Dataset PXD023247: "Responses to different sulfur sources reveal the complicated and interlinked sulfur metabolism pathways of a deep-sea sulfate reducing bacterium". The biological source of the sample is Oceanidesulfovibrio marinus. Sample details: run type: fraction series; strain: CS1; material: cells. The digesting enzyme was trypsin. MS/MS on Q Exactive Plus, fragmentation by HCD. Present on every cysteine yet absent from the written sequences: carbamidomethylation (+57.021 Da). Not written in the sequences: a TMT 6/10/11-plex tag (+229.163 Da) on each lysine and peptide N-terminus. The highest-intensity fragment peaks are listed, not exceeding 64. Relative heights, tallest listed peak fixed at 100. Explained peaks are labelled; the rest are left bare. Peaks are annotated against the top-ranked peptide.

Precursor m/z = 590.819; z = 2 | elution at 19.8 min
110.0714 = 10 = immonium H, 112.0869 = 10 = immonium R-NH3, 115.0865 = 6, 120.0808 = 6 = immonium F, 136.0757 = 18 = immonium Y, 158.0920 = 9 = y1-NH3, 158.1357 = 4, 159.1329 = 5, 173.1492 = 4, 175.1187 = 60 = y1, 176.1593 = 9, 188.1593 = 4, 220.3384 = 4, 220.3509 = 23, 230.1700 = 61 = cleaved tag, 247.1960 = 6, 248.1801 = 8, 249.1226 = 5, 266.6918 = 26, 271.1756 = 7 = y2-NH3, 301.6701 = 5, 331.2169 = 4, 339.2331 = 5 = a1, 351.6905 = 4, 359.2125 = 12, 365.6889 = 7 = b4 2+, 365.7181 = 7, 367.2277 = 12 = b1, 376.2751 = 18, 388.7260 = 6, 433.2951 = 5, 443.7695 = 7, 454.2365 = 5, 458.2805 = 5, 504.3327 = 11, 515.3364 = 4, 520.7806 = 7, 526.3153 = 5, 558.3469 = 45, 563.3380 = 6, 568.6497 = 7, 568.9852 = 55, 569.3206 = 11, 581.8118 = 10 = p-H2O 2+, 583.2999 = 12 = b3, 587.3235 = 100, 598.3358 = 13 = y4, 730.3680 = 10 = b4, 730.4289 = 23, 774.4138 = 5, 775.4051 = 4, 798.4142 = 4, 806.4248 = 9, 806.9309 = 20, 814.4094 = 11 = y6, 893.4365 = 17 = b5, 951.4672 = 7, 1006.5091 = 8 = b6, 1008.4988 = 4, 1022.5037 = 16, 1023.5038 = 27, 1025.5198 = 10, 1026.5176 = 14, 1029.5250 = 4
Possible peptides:
- HSEFYLR 95%
Molecular formula: C52[13C]4H82N13[15N]O14
Monoisotopic mass: 1179.6239 Da
Explained intensity: 33%
Measured neutral mass: 1179.623 Da
Order not shown by the fragments: S2-E3